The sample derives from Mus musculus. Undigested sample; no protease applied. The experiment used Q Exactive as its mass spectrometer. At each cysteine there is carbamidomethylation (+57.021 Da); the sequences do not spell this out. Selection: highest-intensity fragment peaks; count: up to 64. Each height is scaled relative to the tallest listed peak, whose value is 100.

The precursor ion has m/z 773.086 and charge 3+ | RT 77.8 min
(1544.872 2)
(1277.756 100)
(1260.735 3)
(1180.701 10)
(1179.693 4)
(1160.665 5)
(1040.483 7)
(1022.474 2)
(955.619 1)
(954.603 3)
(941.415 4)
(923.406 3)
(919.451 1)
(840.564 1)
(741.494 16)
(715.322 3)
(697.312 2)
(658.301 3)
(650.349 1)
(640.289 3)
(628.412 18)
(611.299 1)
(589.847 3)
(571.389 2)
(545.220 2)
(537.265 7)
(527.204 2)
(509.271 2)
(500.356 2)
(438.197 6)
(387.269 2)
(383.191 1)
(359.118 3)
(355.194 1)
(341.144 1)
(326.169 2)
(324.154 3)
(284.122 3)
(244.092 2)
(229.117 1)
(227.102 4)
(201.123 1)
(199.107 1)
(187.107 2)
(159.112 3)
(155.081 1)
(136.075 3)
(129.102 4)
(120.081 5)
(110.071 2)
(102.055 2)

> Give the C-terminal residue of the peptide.
V = valine.

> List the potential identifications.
{"SVDQDLGPEVPPENVLGALLRV": "near certain, 99%"}

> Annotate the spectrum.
[(102.055, "imm. E"), (155.081, "GP internal"), (159.112, "a2"), (187.107, "b2"), (199.107, "PE-CO internal"), (201.123, "DL-CO internal"), (227.102, "PE internal"), (229.117, "DL internal"), (244.092, "DQ internal"), (284.122, "b3-H2O"), (324.154, "PPE internal"), (326.169, "PEV internal"), (341.144, "PEN internal"), (359.118, "DQD internal"), (383.191, "DLGP internal"), (387.269, "y3"), (438.197, "PPEN internal"), (500.356, "y4"), (527.204, "b5-H2O"), (537.265, "PPENV internal"), (545.220, "b5"), (571.389, "y5"), (628.412, "y6"), (640.289, "b6-H2O"), (650.349, "PPENVL internal"), (658.301, "b6"), (697.312, "b7-H2O"), (715.322, "b7"), (741.494, "y7"), (840.564, "y8"), (923.406, "b9-H2O"), (941.415, "b9"), (954.603, "y9"), (1022.474, "b10-H2O"), (1040.483, "b10"), (1180.701, "y11"), (1260.735, "y12-NH3"), (1277.756, "y12")]

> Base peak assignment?
The annotation at m/z 1277.756 is y12, which stands for the last 12 residues (PPENVLGALLRV), charge 1+.